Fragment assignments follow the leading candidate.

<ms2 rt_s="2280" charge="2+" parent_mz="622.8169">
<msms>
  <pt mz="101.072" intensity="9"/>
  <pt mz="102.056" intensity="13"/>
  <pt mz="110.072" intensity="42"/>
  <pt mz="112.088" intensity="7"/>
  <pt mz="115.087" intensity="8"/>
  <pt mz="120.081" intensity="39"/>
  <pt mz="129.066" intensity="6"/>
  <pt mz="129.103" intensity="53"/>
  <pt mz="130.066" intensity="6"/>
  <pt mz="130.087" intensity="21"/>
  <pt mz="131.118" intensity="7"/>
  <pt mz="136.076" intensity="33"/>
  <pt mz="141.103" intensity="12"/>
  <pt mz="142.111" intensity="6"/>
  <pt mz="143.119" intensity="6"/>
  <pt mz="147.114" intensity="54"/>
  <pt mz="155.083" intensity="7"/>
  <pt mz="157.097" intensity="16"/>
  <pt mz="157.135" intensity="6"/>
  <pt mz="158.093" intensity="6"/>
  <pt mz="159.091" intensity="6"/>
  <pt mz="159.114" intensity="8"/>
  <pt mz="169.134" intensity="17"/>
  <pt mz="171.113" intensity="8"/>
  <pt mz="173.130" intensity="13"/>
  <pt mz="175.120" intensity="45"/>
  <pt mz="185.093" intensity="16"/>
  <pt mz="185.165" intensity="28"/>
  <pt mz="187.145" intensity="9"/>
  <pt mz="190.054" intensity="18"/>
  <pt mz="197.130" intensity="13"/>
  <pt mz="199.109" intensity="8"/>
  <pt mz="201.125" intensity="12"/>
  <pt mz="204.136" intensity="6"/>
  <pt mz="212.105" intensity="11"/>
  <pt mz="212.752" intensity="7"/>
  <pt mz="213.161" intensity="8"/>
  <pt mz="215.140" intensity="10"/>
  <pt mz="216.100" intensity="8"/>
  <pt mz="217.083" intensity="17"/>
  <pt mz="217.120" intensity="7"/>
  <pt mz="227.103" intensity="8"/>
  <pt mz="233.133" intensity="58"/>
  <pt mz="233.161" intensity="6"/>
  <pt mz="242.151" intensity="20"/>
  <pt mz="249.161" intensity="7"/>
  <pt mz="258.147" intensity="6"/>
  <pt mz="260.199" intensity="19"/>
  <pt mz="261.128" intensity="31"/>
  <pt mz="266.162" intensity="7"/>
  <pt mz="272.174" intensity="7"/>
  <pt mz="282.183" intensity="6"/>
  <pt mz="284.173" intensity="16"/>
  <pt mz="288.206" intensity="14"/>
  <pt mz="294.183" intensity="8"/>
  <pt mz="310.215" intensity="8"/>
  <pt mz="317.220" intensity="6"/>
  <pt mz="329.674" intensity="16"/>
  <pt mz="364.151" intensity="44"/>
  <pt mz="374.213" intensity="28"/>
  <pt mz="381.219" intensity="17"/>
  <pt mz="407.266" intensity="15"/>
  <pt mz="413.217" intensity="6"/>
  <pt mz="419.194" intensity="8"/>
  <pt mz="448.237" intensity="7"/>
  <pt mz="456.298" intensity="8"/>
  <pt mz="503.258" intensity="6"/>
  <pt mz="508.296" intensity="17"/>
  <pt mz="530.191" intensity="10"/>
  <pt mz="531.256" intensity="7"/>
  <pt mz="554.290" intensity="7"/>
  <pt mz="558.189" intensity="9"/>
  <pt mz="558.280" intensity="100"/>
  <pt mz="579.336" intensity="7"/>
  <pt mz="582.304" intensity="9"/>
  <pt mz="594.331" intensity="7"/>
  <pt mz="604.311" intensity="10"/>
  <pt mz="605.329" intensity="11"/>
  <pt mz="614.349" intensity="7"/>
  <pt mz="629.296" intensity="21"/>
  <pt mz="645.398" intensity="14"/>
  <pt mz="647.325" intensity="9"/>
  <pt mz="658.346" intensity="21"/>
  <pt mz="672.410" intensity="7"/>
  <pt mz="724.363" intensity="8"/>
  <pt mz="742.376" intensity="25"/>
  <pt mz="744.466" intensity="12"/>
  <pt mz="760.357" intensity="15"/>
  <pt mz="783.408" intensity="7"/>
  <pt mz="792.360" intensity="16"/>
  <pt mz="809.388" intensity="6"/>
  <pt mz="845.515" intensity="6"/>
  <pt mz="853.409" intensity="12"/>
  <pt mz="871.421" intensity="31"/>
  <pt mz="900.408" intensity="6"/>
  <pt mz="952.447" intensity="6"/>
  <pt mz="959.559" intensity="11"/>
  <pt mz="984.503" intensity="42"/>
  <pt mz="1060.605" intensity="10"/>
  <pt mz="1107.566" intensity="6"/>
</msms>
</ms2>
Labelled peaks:
147.114,y1
284.173,y2
413.217,y3
629.296,y5
742.376,y6
871.421,y7
984.503,y8
261.128,b2
374.213,b3
503.258,b4
129.103,y1-H2O
130.087,y1-NH3
266.162,y2-H2O
724.363,y6-H2O
853.409,y7-H2O
197.130,b2-CH4SO
310.215,b3-CH4SO
233.133,a2
102.056,imm. E
110.072,imm. H
Shortlist:
1. M[+15.9949]LLELSEEHK - 0.99
Modifications: oxidation on M1
Theoretical neutral mass: 1243.6118 Da
Explained intensity: 33%
Bond coverage: 7 of 9
Species: Homo sapiens

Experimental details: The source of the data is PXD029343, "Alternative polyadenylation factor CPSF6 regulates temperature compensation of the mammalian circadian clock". Organism: Homo sapiens. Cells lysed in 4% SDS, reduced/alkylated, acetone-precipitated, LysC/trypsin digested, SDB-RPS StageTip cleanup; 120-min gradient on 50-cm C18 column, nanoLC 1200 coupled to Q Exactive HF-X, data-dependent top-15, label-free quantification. The sample: strain: U-2 OS; material: cells. Digested with trypsin. How were the ions fragmented? By HCD.